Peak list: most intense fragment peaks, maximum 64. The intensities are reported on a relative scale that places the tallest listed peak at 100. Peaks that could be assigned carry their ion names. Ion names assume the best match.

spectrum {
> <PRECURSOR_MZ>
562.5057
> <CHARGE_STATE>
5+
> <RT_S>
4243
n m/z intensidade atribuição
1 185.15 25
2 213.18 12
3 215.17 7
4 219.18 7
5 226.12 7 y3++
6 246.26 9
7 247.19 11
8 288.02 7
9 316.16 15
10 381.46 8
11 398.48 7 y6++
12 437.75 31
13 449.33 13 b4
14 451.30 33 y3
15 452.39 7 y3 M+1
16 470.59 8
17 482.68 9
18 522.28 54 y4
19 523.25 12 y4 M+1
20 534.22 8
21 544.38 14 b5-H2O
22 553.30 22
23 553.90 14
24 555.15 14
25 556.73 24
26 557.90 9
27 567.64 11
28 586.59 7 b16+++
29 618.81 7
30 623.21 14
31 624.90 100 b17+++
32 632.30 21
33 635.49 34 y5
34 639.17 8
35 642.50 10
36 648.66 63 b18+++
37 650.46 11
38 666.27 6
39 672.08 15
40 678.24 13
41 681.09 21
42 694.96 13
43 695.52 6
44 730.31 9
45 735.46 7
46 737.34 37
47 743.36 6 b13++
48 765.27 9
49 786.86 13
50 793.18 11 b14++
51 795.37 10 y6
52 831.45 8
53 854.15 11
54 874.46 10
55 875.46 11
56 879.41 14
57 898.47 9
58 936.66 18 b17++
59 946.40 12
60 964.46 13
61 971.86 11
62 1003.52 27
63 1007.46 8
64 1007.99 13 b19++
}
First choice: PIHTIILNPHVHLVGDDAAC[+57.0215]IAYIR
Match confidence: 0.99
Calculated monoisotopic mass: 2807.4905 Da
Mass error: +0.6 ppm
Bonds covered: 10 of 24
Species: Mus musculus
Order not shown by the fragments: P1-T4, I5-L13, G15-D16, Y23-R25

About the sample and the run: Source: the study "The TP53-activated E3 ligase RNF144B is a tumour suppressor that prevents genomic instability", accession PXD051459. Organism(s): Mus musculus. Conditions of this sample: material: oncogene-expressing (E1A, HRas G12V) mouse embryonic fibroblasts; genotype: Rnf144b knockdown (shRNA); medium: DMEM with 10% FBS. enzyme=trypsin. Mass spectrometer Orbitrap Eclipse, fragmentation HCD. The fragment scans are low resolution (about ±0.5 m/z).